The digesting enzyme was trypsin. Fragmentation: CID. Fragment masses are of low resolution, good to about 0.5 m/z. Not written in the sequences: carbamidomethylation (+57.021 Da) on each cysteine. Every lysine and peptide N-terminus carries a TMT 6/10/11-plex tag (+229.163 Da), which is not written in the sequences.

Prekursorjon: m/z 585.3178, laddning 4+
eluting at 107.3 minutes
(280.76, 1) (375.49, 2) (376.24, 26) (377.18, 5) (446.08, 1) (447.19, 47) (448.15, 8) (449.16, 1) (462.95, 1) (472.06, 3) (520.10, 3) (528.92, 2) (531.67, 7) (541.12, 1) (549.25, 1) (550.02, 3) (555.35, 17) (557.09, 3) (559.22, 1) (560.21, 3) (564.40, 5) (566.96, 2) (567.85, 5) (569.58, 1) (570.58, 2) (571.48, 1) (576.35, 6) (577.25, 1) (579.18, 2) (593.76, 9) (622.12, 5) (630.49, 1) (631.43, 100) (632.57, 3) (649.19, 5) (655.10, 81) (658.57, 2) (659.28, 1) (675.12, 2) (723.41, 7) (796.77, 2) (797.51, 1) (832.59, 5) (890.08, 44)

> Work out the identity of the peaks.
376.24 y1 +K
447.19 y2 +A
560.21 y3 +I
576.35 y8++
832.59 b12++
890.08 b13++ +D
655.10 y15+++ or b15+++
448.15 y2 13C

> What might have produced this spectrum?
FHNLEGFLEEFADIAK (firm, 99%)